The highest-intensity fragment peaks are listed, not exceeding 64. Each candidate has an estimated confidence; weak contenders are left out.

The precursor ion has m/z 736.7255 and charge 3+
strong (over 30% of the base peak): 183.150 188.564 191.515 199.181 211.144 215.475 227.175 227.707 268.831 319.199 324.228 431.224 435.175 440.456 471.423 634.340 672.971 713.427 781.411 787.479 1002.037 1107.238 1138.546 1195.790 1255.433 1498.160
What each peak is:
319.199: y3 +TAK
634.340: y6 +DSI
781.411: y7 +F
1138.546: y10 +NNE
227.175: b2 +II
324.228: b3 +P
199.181: a2
713.427: internal-PILLEF
ID: IIPILLEFMNNEFDSITAK
How sure: 90%
Calculated mass: 2207.1548 Da | Error: -0.1 ppm | Bonds covered: 6 of 18 | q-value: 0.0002 | Precursor neutral mass: 2207.155 Da

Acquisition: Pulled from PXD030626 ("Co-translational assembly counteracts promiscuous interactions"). The sample material stems from Saccharomyces cerevisiae. Conditions of this sample: material: affinity pull-down eluate. The enzyme used for digestion was trypsin. These spectra were measured on Orbitrap Fusion Lumos. The peak lists were processed by MaxQuant, which moves fragments of known charge to their 1+ m/z.